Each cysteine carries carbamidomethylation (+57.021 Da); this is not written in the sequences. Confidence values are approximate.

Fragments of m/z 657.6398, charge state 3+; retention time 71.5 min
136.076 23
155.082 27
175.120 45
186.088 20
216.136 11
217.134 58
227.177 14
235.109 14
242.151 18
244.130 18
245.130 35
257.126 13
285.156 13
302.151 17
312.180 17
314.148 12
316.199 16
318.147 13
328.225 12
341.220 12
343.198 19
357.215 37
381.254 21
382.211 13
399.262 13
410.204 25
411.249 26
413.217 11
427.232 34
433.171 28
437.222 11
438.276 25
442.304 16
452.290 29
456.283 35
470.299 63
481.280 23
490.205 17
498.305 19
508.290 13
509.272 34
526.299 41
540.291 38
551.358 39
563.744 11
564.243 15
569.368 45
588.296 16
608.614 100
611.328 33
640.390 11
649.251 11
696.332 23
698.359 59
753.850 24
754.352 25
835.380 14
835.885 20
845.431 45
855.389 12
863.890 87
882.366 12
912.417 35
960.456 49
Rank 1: FPGYDSESKDFSAEVHR (99%)
Backbone bonds with an ion: 14 of 16; Order not fixed by the main ion series: S6-E7, S8-K9
Peaks accounted for:
136.076 23 Y immonium
155.082 27 int PG
175.120 45 y_1
186.088 20 ?
216.136 11 int SK
217.134 58 a_2
227.177 14 ?
235.109 14 int FS
242.151 18 ?
244.130 18 int KD
245.130 35 b_2
257.126 13 ?
285.156 13 ?
302.151 17 b_3
312.180 17 y_2
314.148 12 ?
316.199 16 ?
318.147 13 int PGY
328.225 12 ?
341.220 12 ?
343.198 19 ?
357.215 37 ?
381.254 21 ?
382.211 13 ?
399.262 13 ?
410.204 25 ?
411.249 26 y_3
413.217 11 ?
427.232 34 ?
433.171 28 int PGYD
437.222 11 ?
438.276 25 ?
442.304 16 ?
452.290 29 ?
456.283 35 ?
470.299 63 ?
481.280 23 ?
490.205 17 ?
498.305 19 ?
508.290 13 ?
509.272 34 ?
526.299 41 ?
540.291 38 y_4
551.358 39 ?
563.744 11 b_10++
564.243 15 b_10++ isotope
569.368 45 ?
588.296 16 y_10++
608.614 100 y_16+++
611.328 33 y_5
640.390 11 ?
649.251 11 int PGYDSE
696.332 23 y_12++
698.359 59 y_6
753.850 24 y_13++
754.352 25 y_13++ isotope
835.380 14 y_14++
835.885 20 y_14++ isotope
845.431 45 y_7
855.389 12 ?
863.890 87 y_15++
882.366 12 ?
912.417 35 y_16++
960.456 49 y_8

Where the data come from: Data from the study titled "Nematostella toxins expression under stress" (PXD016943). Sample: Nematostella vectensis. Conditions of this sample: material: whole polyps (3 females pooled); strain: North Carolina population; treatment: control (20 °C, normal conditions). The enzyme used for digestion was trypsin. Instrument = Q Exactive; fragmentation = HCD.